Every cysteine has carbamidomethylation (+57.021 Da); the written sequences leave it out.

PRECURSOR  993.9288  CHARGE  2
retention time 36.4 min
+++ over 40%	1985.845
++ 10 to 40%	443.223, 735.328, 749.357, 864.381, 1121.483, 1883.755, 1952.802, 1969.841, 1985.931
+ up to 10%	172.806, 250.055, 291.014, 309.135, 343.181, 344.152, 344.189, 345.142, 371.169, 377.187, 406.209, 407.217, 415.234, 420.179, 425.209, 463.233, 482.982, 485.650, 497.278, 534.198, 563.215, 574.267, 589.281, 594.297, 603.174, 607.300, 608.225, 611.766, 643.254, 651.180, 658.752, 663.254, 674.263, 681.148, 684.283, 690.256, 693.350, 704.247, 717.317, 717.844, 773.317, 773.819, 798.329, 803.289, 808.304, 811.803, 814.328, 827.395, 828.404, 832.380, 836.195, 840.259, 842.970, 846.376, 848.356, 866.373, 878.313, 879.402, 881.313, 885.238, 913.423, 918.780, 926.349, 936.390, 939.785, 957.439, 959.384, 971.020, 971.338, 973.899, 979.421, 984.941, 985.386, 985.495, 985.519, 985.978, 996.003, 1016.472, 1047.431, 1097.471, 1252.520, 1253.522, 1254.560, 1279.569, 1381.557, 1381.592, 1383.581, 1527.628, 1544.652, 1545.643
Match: TQNVYEMQEDGTQGVCK
How sure: 99%
Calculated mass: 1985.8459 Da; Mass error: -1.4 ppm; Explained intensity: 23%; Bond coverage: 9 of 16; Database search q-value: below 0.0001; Measured neutral mass: 1985.843 Da
Interpreted peaks: b3 (344.152), y3 (406.209), b4-H2O (425.209), b4 (443.223), y4 (463.233), y5-NH3 (574.267), b6-H2O (717.317), b6 (735.328), y7 (749.357), y8-H2O (846.376), b7-H2O (848.356), y8 (864.381), b7 (866.373), y10 (1121.483), y11 (1252.520), y12 (1381.557), y13 (1544.652)

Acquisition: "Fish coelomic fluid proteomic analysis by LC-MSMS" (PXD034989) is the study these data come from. Digest: trypsin. Spectra were acquired on timsTOF Pro.